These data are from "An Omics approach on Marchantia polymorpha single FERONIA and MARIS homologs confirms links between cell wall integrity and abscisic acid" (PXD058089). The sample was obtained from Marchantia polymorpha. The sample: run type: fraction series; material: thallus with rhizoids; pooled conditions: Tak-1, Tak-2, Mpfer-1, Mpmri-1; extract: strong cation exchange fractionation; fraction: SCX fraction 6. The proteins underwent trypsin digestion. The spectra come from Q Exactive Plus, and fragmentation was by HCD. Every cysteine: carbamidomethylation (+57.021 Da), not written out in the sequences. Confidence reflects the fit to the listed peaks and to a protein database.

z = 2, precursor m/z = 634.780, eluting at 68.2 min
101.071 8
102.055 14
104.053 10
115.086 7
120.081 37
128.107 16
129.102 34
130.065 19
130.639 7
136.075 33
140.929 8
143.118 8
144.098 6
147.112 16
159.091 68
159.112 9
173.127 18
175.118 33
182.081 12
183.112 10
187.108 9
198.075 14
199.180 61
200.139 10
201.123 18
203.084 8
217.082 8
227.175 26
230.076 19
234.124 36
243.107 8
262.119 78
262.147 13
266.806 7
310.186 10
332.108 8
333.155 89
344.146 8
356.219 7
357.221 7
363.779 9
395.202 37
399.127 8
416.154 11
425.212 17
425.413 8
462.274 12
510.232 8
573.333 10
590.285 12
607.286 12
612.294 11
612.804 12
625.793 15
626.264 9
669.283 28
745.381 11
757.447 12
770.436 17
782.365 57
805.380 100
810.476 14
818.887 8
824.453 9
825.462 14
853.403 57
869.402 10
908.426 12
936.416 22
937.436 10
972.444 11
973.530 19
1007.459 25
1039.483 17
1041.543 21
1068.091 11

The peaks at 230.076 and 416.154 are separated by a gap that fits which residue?
With a residue mass of 186.079, tryptophan (W) matches the gap of 186.078.

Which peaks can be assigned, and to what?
[(175.118, "y1 +R"), (425.212, "y3 +SY"), (669.283, "y5 +ED"), (782.365, "y6 +L"), (853.403, "y7 +A"), (1039.483, "y8 +W"), (230.076, "b2 +DN"), (416.154, "b3 +W"), (399.127, "b3-NH3"), (626.264, "p-NH3²⁺"), (332.108, "int EDS"), (102.055, "imm(E)"), (136.075, "imm(Y)"), (159.091, "imm(W)")]

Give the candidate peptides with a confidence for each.
DNWALEDSYR (prob. 99%)